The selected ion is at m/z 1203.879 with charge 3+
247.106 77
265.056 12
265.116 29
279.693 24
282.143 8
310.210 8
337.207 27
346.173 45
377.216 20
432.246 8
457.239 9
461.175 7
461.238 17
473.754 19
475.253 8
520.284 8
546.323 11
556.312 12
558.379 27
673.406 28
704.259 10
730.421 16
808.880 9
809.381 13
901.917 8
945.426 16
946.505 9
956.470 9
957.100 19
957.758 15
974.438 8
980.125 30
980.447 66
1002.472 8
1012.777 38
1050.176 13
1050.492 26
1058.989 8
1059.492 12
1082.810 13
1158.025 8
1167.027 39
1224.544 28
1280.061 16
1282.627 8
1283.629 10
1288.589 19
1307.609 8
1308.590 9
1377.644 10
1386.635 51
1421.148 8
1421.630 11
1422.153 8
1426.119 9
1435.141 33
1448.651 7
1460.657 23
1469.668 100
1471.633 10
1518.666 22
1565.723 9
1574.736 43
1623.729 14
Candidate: YTVPLPS[Phospho]PVQDSENLSGESGSFYEGTDDKVRR - good, 90%
Mods: phosphorylation on S7
Molecular formula: C152H234N41O59P
Intensity explained: 64%
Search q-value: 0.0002
Neutral mass: 3608.615 Da
Stretches of unproven order: Y1-T2, P6-S7, P8-V9, S12-E13, N14-L15, G17-E18, S19-E24, G25-D27, K29-R32
Explained peaks:
558.379  y4
279.693  y4 2+
673.406  y5
337.207  y5 2+
946.505  y8
473.754  y8 2+
808.880  y14 2+
901.917  y16 2+
945.426  y17 2+
1058.989  y19 2+
1167.027  y21 2+
1224.544  y22 2+
1288.589  y23 2+
1386.635  y25 2+
1518.666  y27 2+
1623.729  y29 2+
265.116  b2
461.238  b4
1050.492  y19-NH3 2+
1158.025  y21-H2O 2+
1280.061  y23-NH3 2+
1377.644  y25-H2O 2+
1421.148  y26-H3PO4 2+
1469.668  y27-H3PO4 2+
1574.736  y29-H3PO4 2+
247.106  b2-H2O
346.173  b3-H2O
556.312  b5-H2O
265.056  int PS[Phospho]
310.210  int VPL
461.175  int PS[Phospho]PV
704.259  int PS[Phospho]PVQD
809.381  y14 2+ isotope
1059.492  y19 2+ isotope

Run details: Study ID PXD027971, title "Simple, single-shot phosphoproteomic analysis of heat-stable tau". Organisms in this study: Macaca mulatta and Rattus norvegicus. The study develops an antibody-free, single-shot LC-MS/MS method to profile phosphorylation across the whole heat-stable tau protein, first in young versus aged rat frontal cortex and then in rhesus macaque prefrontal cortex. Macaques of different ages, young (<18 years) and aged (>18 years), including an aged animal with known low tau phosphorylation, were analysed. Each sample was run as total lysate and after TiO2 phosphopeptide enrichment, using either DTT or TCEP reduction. The sample: material: dorsolateral prefrontal cortex; time: 25.3 years of age; age group: aged; extract: heat-stable fraction, TiO2 phosphopeptide enrichment. The peptides result from digestion with trypsin. MS instrument: Q Exactive.